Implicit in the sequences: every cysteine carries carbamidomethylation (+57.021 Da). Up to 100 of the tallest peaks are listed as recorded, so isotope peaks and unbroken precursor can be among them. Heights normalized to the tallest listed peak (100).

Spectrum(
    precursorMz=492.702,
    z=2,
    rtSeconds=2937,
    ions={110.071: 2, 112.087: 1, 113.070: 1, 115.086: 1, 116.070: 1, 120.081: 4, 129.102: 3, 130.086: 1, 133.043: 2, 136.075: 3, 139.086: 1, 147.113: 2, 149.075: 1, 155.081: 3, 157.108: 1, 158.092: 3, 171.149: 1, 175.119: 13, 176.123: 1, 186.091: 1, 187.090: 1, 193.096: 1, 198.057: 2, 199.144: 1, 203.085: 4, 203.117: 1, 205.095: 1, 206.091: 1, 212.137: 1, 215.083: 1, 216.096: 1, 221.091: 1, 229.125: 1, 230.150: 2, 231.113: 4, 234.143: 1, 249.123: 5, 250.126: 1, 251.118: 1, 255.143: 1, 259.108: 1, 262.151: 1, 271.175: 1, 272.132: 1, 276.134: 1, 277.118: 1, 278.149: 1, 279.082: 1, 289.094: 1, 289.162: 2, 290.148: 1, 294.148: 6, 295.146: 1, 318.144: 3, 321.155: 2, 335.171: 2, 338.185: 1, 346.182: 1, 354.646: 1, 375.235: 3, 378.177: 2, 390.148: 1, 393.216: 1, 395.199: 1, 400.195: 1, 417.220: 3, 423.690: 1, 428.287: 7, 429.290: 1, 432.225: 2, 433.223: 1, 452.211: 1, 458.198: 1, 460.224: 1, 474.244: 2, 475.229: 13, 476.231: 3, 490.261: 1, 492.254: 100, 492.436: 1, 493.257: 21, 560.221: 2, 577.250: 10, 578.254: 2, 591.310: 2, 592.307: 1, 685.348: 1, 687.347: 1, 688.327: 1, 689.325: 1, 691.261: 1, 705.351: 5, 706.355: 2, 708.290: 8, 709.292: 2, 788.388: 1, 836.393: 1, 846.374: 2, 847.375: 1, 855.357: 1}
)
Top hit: EFMCQNR
Probability correct: 0.99
Next best: none in contention
Monoisotopic mass: 983.3953 Da
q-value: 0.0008
Source protein: Prolow-density lipoprotein receptor-related protein 1 (Lrp1, Q91ZX7)
Precursor neutral mass: 983.389 Da
Explained peaks: 112.087 = Imm-R-17; 120.081 = Imm-F; 133.043 = Imm-C(cam); 157.108 = y1-18; 158.092 = y1-17; 175.119 = y1; 176.123 = y1+i; 249.123 = a2; 250.126 = a2+i; 259.108 = b2-18; 272.132 = y2-17; 277.118 = b2; 289.162 = y2; 354.646 = y5(2+); 390.148 = b3-18; 400.195 = y3-17; 417.220 = y3; 560.221 = y4-17; 577.250 = y4; 578.254 = y4+i; 691.261 = y5-17; 708.290 = y5; 709.292 = y5+i; 855.357 = y6
Likely co-fragmented peptide: M(ox)MNTDLSR/2 at m/z 492.22, with 262.151 = y2; 279.082 = b2; 375.235 = y3; 490.261 = y4; 591.310 = y5; 705.351 = y6; 836.393 = y7

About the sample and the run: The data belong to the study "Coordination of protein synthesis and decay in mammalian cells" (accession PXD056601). The sample comes from Mus musculus. Protease: trypsin. The measurements used Orbitrap Exploris 480 as the mass spectrometer and HCD for fragmentation.